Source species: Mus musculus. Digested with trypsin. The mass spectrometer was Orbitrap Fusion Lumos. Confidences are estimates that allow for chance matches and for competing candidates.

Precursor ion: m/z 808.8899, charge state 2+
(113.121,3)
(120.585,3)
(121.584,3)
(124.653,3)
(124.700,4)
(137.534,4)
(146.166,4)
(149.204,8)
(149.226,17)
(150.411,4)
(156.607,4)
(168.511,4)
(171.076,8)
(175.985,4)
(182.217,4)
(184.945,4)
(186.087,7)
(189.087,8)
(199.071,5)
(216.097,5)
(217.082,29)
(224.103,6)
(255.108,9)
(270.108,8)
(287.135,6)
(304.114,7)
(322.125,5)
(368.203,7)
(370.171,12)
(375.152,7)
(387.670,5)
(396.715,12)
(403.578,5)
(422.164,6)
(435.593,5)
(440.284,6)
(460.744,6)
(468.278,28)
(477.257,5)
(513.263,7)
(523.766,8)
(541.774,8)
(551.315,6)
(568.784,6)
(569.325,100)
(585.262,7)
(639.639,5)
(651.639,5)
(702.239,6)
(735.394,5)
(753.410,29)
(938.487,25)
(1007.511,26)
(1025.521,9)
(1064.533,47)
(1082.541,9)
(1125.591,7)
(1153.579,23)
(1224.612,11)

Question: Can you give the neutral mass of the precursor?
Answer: The calculation (m/z − 1.00728) × 2 returns 1615.765 Da.

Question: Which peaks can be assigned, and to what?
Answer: 322.125: y3, 468.278: b1, 569.325: b2, 753.410: b4, 938.487: b6, 1025.521: b7, 1082.541: b8, 1153.579: b9, 1224.612: b10, 217.082: y2-H2O, 304.114: y3-H2O, 375.152: y4-H2O, 551.315: b2-H2O, 735.394: b4-H2O, 1007.511: b7-H2O, 1064.533: b8-H2O, 440.284: a1, 1125.591: a9, 186.087: internal GQ, 216.097: internal QS, 287.135: internal SGAA, 370.171: internal PSGQ

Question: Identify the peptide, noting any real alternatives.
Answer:
  (+304.21)-YTPSGQSGAAASES, probability 99%

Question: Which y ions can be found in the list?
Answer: y3.

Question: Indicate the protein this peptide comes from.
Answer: Fructose-bisphosphate aldolase A (Aldoa, P05064), residues 343 to 356.

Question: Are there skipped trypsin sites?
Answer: No missed cleavages.